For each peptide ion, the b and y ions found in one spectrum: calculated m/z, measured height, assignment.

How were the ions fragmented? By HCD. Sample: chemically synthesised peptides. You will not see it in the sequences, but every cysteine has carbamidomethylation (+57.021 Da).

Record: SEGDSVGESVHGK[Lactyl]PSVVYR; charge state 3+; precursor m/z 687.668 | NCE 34
mz=175.12, abundance=55, id=y1; mz=217.08, abundance=70, id=b2; mz=274.10, abundance=22, id=b3; mz=338.18, abundance=8, id=y2; mz=389.13, abundance=9, id=b4; mz=437.25, abundance=10, id=y3
mz=557.80, abundance=49, id=y9^2+; mz=607.34, abundance=4, id=y10^2+; mz=623.35, abundance=4, id=y5; mz=650.85, abundance=14, id=y11^2+; mz=715.38, abundance=8, id=y12^2+; mz=720.40, abundance=85, id=y6
mz=743.89, abundance=81, id=y13^2+; mz=793.42, abundance=23, id=y14^2+; mz=836.94, abundance=30, id=y15^2+; mz=894.45, abundance=8, id=y16^2+; mz=920.52, abundance=20, id=y7; mz=922.96, abundance=46, id=y17^2+
mz=977.54, abundance=100, id=y8; mz=1114.60, abundance=69, id=y9; mz=1213.67, abundance=8, id=y10; mz=1300.70, abundance=12, id=y11; mz=1486.76, abundance=13, id=y13

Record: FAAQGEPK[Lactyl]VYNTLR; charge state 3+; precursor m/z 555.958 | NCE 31
mz=175.12, abundance=95, id=y1; mz=219.11, abundance=22, id=b2; mz=288.20, abundance=99, id=y2; mz=290.15, abundance=22, id=b3; mz=333.68, abundance=4, id=y5^2+; mz=389.25, abundance=17, id=y3
mz=418.21, abundance=3, id=b4; mz=451.22, abundance=3, id=b8^2+; mz=475.23, abundance=7, id=b5; mz=503.29, abundance=36, id=y4; mz=531.80, abundance=27, id=y8^2+; mz=604.27, abundance=22, id=b6
mz=666.36, abundance=100, id=y5; mz=701.33, abundance=6, id=b7; mz=765.43, abundance=65, id=y6; mz=901.44, abundance=5, id=b8; mz=965.54, abundance=6, id=y7; mz=1062.59, abundance=9, id=y8

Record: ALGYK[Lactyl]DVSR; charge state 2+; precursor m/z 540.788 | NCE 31
mz=175.12, abundance=37, id=y1; mz=185.13, abundance=28, id=b2; mz=242.15, abundance=13, id=b3; mz=262.15, abundance=7, id=y2; mz=303.17, abundance=1, id=b5^2+; mz=338.68, abundance=10, id=y5^2+
mz=361.22, abundance=14, id=y3; mz=420.22, abundance=9, id=y6^2+; mz=448.73, abundance=2, id=y7^2+; mz=476.25, abundance=37, id=y4; mz=505.27, abundance=14, id=y8^2+; mz=605.33, abundance=1, id=b5
mz=676.36, abundance=37, id=y5; mz=720.36, abundance=1, id=b6; mz=819.42, abundance=1, id=b7; mz=839.43, abundance=11, id=y6; mz=896.45, abundance=100, id=y7; mz=1009.53, abundance=2, id=y8

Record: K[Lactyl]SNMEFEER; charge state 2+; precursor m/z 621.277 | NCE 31
mz=175.12, abundance=100, id=y1; mz=288.16, abundance=37, id=b2; mz=304.16, abundance=24, id=y2; mz=355.16, abundance=5, id=y5^2+; mz=402.20, abundance=31, id=b3; mz=433.20, abundance=4, id=y3
mz=469.70, abundance=8, id=b7^2+; mz=521.22, abundance=2, id=y8^2+; mz=533.24, abundance=6, id=b4; mz=580.27, abundance=26, id=y4; mz=662.28, abundance=10, id=b5; mz=709.32, abundance=48, id=y5
mz=840.36, abundance=34, id=y6; mz=938.39, abundance=16, id=b7; mz=954.40, abundance=94, id=y7; mz=1041.43, abundance=85, id=y8

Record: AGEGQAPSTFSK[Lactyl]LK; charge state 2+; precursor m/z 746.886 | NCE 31
mz=129.07, abundance=17, id=b2; mz=147.11, abundance=13, id=y1; mz=258.11, abundance=9, id=b3; mz=260.20, abundance=4, id=y2; mz=315.13, abundance=13, id=b4; mz=443.19, abundance=9, id=b5
mz=460.31, abundance=4, id=y3; mz=490.28, abundance=7, id=y8^2+; mz=514.23, abundance=12, id=b6; mz=525.80, abundance=1, id=y9^2+; mz=547.34, abundance=4, id=y4; mz=611.28, abundance=1, id=b7
mz=694.41, abundance=5, id=y5; mz=711.37, abundance=3, id=y13^2+; mz=795.46, abundance=5, id=y6; mz=799.36, abundance=1, id=b9; mz=882.49, abundance=6, id=y7; mz=979.55, abundance=100, id=y8
mz=1050.58, abundance=33, id=y9; mz=1178.64, abundance=4, id=y10; mz=1235.66, abundance=3, id=y11

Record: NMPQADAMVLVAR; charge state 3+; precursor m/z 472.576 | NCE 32
mz=175.12, abundance=45, id=y1; mz=229.66, abundance=6, id=y4^2+; mz=246.09, abundance=12, id=b2; mz=246.16, abundance=21, id=y2; mz=279.19, abundance=3, id=y5^2+; mz=345.22, abundance=57, id=y3
mz=458.31, abundance=100, id=y4; mz=471.20, abundance=1, id=b4; mz=542.24, abundance=4, id=b5; mz=557.38, abundance=46, id=y5; mz=585.82, abundance=19, id=y11^2+; mz=657.27, abundance=5, id=b6
mz=688.42, abundance=12, id=y6; mz=728.30, abundance=16, id=b7; mz=759.45, abundance=5, id=y7; mz=859.34, abundance=11, id=b8; mz=874.48, abundance=6, id=y8; mz=945.52, abundance=18, id=y9
mz=958.41, abundance=4, id=b9; mz=1071.50, abundance=1, id=b10; mz=1073.58, abundance=3, id=y10

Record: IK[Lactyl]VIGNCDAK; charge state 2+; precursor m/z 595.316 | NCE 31
mz=147.11, abundance=45, id=y1; mz=218.15, abundance=24, id=y2; mz=314.21, abundance=100, id=b2; mz=333.18, abundance=9, id=y3; mz=413.28, abundance=44, id=b3; mz=429.23, abundance=1, id=b7^2+
mz=438.72, abundance=1, id=y8^2+; mz=526.36, abundance=4, id=b4; mz=538.77, abundance=2, id=y9^2+; mz=583.38, abundance=1, id=b5; mz=607.25, abundance=2, id=y5; mz=664.27, abundance=12, id=y6
mz=857.45, abundance=5, id=b7; mz=876.42, abundance=1, id=y8

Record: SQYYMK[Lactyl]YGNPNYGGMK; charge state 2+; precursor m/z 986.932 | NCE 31
mz=147.11, abundance=38, id=y1; mz=216.10, abundance=92, id=b2; mz=278.15, abundance=9, id=y2; mz=335.17, abundance=19, id=y3; mz=379.16, abundance=65, id=b3; mz=392.20, abundance=17, id=y4
mz=469.21, abundance=3, id=y9^2+; mz=542.22, abundance=17, id=b4; mz=547.24, abundance=8, id=b8^2+; mz=555.26, abundance=30, id=y5; mz=669.30, abundance=24, id=y6; mz=673.27, abundance=6, id=b5
mz=766.36, abundance=100, id=y7; mz=873.38, abundance=4, id=b6; mz=880.40, abundance=6, id=y8; mz=937.42, abundance=66, id=y9; mz=1100.48, abundance=75, id=y10; mz=1300.60, abundance=31, id=y11
mz=1431.64, abundance=22, id=y12; mz=1594.70, abundance=1, id=y13; mz=1757.77, abundance=1, id=y14